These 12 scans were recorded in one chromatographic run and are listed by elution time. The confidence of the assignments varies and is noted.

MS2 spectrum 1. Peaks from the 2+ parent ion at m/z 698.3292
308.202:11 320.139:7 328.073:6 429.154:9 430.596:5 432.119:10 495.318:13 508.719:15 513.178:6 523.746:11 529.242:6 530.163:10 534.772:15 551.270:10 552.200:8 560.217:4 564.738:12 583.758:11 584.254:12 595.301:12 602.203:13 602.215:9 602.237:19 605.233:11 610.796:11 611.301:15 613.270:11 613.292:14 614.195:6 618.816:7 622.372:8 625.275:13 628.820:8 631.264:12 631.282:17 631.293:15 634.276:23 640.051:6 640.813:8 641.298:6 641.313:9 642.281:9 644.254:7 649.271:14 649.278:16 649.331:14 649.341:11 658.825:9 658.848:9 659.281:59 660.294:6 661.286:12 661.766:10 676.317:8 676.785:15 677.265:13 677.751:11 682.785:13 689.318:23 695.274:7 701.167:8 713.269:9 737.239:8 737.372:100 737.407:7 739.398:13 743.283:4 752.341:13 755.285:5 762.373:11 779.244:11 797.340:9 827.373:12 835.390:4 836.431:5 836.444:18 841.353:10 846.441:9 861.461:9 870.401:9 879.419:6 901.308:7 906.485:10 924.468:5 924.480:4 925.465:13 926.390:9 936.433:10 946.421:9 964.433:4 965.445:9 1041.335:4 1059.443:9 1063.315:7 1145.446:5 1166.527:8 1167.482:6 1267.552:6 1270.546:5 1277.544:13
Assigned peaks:
mz,ion
737.372,y6
836.431,y7
583.758,y9++
1267.552,y10
634.276,y10++
560.217,b4
659.281,b5
827.373,b7
964.433,b8
551.270,y4-H2O
625.275,y10-H2O++
946.421,b8-H2O
936.433,a8
649.331,precursor-H3PO4++
689.318,precursor-H2O++
432.119,internal-TY(+79.97)S
584.254,y9++ M+1
Putative peptide: KTY(+79.97)SVPAHQER, fairly confident, 95%
Modified residues: phosphorylation on Y3

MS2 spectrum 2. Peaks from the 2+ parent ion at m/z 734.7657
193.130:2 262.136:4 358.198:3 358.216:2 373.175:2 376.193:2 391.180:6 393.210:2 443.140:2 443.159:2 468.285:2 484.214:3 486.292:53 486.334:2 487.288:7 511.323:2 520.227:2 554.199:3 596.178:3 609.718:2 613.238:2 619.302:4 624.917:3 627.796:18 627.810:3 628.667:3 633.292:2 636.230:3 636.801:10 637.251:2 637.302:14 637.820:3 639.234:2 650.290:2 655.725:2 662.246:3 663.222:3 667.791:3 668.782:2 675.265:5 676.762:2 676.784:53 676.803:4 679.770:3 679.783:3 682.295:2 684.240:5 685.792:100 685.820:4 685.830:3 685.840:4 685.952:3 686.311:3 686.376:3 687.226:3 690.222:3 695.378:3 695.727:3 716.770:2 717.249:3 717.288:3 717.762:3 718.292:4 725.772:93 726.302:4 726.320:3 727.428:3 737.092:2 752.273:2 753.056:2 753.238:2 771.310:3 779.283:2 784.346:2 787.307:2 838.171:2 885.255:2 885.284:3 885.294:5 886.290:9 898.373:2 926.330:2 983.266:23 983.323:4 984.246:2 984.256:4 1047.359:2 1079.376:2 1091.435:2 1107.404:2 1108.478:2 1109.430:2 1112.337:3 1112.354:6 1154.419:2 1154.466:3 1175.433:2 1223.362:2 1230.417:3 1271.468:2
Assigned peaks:
mz,ion
1230.417,y9
684.240,y10++
675.265,b6
1047.359,b8
725.772,precursor-H2O++
Putative peptide: THGSEYY(+79.97)EC(+57.02)SR, leaning, 70%; THGSEY(+79.97)YEC(+57.02)SR, doubtful, 20%

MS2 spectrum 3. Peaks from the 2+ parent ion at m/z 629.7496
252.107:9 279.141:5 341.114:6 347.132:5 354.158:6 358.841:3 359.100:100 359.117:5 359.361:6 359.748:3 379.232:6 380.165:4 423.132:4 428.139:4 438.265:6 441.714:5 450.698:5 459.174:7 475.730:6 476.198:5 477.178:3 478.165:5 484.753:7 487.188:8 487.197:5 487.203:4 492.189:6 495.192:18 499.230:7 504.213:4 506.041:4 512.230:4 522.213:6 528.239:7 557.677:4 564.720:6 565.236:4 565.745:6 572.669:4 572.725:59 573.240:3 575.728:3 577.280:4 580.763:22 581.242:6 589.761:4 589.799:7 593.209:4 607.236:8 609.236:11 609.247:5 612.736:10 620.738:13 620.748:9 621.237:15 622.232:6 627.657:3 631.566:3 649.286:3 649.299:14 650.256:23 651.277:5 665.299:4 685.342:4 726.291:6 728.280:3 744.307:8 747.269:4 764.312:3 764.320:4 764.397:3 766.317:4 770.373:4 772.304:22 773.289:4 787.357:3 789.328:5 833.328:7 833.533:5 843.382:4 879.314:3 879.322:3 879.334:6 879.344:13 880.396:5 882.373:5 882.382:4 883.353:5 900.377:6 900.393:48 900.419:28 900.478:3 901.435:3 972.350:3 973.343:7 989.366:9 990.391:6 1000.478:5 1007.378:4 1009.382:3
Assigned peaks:
mz,ion
487.188,y4
772.304,b5
522.213,b8-H3PO4++
580.763,precursor-H3PO4++
620.738,precursor-H2O++
621.237,precursor-NH3++
Putative peptide: RRESY(+79.97)S(+79.97)TTV, doubtful, 25%; RRESY(+79.97)STT(+79.97)V, doubtful, 20%; RRESY(+79.97)ST(+79.97)TV, doubtful, 10%; RRES(+79.97)YSTT(+79.97)V, doubtful, 10%; none of these, doubtful, 35%

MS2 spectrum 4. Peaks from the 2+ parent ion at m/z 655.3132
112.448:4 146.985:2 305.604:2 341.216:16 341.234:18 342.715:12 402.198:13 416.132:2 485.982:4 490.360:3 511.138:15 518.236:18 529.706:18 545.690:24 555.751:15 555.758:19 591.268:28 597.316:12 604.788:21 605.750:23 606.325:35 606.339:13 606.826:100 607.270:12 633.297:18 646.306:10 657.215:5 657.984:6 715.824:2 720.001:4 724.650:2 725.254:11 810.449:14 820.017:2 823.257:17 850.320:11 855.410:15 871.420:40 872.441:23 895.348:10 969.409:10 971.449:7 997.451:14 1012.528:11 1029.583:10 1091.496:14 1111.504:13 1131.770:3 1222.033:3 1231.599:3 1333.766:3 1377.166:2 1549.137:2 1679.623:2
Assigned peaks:
mz,ion
341.216,y3
604.788,y10++
402.198,b4
969.409,b8
810.449,y7-H3PO4
1091.496,y9-H2O
871.420,b8-H3PO4
606.325,precursor-H3PO4++
646.306,precursor-H2O++
Putative peptide: TVNSTRET(+79.97)PPK, leaning, 80%; none of these, doubtful, 20%

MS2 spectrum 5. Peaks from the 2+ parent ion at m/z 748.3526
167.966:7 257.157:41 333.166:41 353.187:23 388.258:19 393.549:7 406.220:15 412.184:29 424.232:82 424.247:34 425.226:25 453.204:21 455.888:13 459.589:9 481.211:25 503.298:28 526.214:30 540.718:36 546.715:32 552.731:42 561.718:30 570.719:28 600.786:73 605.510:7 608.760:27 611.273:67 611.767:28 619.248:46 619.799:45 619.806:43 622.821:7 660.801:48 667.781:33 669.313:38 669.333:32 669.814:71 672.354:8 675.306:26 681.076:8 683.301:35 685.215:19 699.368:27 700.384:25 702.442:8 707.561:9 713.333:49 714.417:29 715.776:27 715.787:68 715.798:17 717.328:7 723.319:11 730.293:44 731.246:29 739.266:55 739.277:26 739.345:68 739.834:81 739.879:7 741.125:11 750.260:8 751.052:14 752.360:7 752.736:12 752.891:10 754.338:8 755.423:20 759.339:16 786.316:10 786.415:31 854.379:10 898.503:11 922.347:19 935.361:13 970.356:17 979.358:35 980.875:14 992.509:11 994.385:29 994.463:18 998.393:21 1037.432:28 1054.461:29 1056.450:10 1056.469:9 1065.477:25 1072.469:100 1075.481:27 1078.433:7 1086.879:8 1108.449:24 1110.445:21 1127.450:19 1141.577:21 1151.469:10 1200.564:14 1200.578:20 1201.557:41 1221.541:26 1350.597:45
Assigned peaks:
mz,ion
388.258,y3
1072.469,y8
1200.564,y9
600.786,y9++
669.313,y10++
424.232,b4
994.385,b8
1108.449,b9
1221.541,b10
611.273,b10++
675.306,b11++
1054.461,y8-H2O
660.801,y10-NH3++
406.220,b4-H2O
699.368,precursor-H3PO4++
739.345,precursor-H2O++
739.834,precursor-NH3++
Putative peptide: ASHKPTY(+79.97)ENLQK, confident, 99%
Modified residues: phosphorylation on Y7

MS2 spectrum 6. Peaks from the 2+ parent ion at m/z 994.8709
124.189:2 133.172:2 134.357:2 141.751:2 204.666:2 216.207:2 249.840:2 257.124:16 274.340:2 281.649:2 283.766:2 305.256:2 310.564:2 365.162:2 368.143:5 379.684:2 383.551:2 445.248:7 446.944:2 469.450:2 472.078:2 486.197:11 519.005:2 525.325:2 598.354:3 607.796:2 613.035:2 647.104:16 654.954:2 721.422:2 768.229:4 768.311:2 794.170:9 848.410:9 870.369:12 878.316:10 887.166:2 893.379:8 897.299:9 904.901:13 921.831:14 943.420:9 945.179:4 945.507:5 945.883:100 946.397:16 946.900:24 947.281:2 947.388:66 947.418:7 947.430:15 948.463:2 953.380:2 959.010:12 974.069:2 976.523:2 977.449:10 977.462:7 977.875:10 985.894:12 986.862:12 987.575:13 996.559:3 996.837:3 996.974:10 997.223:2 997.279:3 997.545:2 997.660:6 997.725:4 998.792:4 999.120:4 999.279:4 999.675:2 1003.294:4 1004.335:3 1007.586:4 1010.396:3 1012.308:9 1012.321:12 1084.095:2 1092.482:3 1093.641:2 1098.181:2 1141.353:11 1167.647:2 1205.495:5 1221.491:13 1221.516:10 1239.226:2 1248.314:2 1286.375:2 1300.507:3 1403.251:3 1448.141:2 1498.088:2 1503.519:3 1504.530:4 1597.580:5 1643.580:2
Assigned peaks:
mz,ion
848.410,y7
977.449,y8
1092.482,y9
1221.516,y10
1503.519,y12
486.197,b4
768.229,b6
1012.308,b8
1141.353,b9
921.831,b15++
1300.507,b11-H3PO4
945.883,precursor-H3PO4++
1504.530,y12 M+1
Putative peptide: (-17.03)-QKMDS(+79.97)DEDEKEGEEEK, fairly confident, 90%
Modified residues: cyclisation to pyroglutamate on the N-terminus and phosphorylation on S5

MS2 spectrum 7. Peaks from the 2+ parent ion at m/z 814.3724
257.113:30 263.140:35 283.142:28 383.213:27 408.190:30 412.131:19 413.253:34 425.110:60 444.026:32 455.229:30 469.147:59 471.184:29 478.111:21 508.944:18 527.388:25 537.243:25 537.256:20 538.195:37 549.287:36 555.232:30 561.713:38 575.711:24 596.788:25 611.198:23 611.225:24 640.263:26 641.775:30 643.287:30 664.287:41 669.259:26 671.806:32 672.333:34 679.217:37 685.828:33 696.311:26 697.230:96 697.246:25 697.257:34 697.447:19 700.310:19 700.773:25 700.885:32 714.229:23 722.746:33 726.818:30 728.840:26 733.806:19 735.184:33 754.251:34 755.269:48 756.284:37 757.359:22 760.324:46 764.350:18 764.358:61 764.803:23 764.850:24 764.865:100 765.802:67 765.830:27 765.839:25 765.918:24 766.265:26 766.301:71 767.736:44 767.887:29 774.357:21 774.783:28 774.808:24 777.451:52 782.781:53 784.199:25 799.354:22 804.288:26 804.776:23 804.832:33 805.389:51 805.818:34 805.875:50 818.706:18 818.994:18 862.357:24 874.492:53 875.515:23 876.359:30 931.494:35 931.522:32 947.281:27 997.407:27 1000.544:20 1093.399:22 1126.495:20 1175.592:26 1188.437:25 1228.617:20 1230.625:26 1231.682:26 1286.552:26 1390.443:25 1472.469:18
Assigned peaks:
mz,ion
383.213,y3
777.451,y7
874.492,y8
931.522,y9
671.806,y12++
728.840,y14++
757.359,y15++
697.230,b8
754.251,b9
679.217,b8-H2O
805.875,precursor-NH3++
Putative peptide: GGGGGPAY(+79.97)GPPPSLHAR, fairly confident, 90%
Modified residues: phosphorylation on Y8

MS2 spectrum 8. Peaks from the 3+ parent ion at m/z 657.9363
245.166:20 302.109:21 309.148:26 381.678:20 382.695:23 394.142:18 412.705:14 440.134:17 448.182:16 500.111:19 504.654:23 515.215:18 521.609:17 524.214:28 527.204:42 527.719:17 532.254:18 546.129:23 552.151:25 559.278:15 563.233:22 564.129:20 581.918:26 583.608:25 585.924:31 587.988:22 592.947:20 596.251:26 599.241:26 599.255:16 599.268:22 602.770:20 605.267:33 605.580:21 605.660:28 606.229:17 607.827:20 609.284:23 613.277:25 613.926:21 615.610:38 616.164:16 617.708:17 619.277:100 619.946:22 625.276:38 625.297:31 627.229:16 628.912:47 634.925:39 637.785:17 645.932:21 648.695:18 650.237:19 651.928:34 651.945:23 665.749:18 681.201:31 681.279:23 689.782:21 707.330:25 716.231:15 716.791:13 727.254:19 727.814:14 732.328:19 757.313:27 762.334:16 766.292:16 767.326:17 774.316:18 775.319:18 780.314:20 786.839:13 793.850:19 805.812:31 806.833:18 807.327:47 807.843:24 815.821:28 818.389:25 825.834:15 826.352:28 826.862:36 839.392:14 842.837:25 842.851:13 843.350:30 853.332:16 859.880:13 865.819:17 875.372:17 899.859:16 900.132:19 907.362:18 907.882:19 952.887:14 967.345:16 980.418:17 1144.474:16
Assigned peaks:
mz,ion
625.297,y5
381.678,y6++
757.313,y11++
842.837,y13++
907.362,y14++
596.251,b6
774.316,b13++
793.850,y13-H3PO4++
665.749,b11-NH3++
815.821,b14-H3PO4++
625.276,precursor-H3PO4+++
651.928,precursor-H2O+++
Putative peptide: ASENGHY(+79.97)ELEHLST(+79.97)PK, leaning, 65%; ASENGHY(+79.97)ELEHLS(+79.97)TPK, doubtful, 25%

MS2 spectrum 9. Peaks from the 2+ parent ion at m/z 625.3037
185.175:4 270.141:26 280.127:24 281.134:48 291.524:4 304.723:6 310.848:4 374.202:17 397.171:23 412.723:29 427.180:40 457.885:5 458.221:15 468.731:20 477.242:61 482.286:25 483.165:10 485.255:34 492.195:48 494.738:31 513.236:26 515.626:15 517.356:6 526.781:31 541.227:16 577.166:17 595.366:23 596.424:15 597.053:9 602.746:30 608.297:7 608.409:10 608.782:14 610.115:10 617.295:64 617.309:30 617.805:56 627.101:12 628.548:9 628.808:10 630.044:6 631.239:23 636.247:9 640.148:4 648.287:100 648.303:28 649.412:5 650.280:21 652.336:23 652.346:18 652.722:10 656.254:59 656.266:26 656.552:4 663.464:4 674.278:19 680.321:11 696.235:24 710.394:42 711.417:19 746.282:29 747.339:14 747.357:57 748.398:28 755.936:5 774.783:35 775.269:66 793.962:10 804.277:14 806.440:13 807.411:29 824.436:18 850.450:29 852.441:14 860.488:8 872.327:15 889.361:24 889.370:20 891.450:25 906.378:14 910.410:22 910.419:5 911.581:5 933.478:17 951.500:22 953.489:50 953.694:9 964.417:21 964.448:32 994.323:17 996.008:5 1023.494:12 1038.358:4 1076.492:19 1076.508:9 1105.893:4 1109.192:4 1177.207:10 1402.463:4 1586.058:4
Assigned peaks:
mz,ion
492.195,y4
648.287,y6
747.357,y7
910.419,y8
1023.494,y9
Putative peptide: EPLYVGVDDDK, fairly confident, 90%
Modified residues: none

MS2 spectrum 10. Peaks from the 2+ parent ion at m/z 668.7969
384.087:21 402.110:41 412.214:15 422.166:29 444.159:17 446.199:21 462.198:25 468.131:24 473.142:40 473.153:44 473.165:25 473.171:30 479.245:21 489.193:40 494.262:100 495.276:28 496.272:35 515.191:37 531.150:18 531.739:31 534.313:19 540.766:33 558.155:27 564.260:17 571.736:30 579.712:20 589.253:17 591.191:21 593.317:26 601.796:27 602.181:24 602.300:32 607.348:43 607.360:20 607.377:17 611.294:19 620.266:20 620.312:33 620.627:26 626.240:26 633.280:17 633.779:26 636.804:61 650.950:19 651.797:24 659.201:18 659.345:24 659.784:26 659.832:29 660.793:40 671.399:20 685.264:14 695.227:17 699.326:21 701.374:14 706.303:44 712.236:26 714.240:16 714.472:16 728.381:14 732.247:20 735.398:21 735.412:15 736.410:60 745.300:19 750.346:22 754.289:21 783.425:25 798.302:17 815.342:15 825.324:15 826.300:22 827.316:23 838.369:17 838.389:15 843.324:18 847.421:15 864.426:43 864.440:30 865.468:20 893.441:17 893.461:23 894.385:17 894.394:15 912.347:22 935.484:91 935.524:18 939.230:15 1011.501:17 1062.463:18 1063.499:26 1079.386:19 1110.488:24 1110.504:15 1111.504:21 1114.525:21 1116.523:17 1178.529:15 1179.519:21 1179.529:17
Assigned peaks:
mz,ion
494.262,y4
607.348,y5
735.412,y6
864.440,y7
935.484,y8
1178.529,y9
633.280,y10++
402.110,b3
473.142,b4
602.181,b5
843.324,b7
847.421,y7-NH3
712.236,b6-H2O
825.324,b7-H2O
826.300,b7-NH3
912.347,b8-H2O
659.784,precursor-H2O++
531.150,internal-SY(+79.97)AE
633.779,y10++ M+1
1179.529,y9 M+1
Putative peptide: ASY(+79.97)AEQLSM(+15.99)LK, confident, 99%
Modified residues: phosphorylation on Y3 and oxidation on M9

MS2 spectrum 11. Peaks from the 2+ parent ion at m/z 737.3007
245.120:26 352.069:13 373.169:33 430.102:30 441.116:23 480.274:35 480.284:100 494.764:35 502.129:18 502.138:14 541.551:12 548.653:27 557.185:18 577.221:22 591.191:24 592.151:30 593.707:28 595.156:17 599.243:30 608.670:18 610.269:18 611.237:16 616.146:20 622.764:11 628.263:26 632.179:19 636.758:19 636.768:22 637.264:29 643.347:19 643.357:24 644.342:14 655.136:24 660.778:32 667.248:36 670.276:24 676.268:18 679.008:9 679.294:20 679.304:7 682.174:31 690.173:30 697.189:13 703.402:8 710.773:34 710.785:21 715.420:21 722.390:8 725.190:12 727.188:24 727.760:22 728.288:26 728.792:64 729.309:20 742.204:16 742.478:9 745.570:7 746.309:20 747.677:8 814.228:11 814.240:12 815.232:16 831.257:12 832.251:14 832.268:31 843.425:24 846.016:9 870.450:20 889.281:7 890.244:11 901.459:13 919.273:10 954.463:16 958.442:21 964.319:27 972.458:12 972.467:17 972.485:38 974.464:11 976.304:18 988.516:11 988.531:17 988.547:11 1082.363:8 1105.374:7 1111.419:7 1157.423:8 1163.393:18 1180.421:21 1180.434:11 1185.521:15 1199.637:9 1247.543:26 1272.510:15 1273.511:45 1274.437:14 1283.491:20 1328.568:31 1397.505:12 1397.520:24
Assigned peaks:
mz,ion
480.284,y4
643.347,y5
843.425,y7
972.467,y8
1272.510,y10
636.768,y10++
502.138,b4
831.257,b7
1180.421,b10
954.463,y8-H2O
599.243,y9-H2O++
742.204,b6-H2O
814.228,b7-NH3
976.304,b8-H2O
1163.393,b10-NH3
728.288,precursor-H2O++
728.792,precursor-NH3++
430.102,internal-GY(+79.97)E
637.264,y10++ M+1
Putative peptide: SNGY(+79.97)EEAYSVFK, confident, 99%
Modified residues: phosphorylation on Y4

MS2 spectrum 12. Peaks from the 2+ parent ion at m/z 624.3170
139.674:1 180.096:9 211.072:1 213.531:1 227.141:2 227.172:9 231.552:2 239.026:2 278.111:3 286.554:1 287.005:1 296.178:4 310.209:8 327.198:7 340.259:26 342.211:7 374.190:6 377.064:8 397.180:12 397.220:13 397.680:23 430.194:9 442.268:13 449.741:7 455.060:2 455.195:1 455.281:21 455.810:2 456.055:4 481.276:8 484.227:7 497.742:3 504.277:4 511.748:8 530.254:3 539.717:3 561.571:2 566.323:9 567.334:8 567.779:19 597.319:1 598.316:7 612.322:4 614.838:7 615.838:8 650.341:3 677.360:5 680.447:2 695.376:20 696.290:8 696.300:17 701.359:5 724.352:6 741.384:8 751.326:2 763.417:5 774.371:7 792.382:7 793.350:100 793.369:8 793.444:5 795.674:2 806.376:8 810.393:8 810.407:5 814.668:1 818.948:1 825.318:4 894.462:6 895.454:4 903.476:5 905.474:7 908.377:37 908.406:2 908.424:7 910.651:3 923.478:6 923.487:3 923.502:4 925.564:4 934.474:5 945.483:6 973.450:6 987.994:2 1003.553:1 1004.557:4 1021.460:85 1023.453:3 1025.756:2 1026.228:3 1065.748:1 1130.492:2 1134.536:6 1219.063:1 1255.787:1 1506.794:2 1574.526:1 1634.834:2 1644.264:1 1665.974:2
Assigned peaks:
mz,ion
442.268,y4
696.300,y6
793.350,y7
397.180,y7++
908.377,y8
1021.460,y9
1134.536,y10
567.779,y10++
227.172,b2
340.259,b3
455.281,b4
806.376,b7
327.198,y3-H2O
598.316,y6-H3PO4
695.376,y7-H3PO4
810.393,y8-H3PO4
923.487,y9-H3PO4
1003.553,b10-H3PO4
Putative peptide: LLLDPSS(+79.97)PPTK, leaning, 80%; LLLDPS(+79.97)SPPTK, doubtful, 20%

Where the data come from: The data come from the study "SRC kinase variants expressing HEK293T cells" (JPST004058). The biological source of the sample is Homo sapiens. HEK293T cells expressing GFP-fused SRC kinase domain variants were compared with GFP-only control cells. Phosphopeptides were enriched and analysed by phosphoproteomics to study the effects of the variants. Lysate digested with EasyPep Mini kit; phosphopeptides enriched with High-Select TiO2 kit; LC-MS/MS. Sample conditions: strain: HEK293T; material: cell lysate; extract: TiO2 phosphopeptide enrichment. The digesting enzyme was trypsin.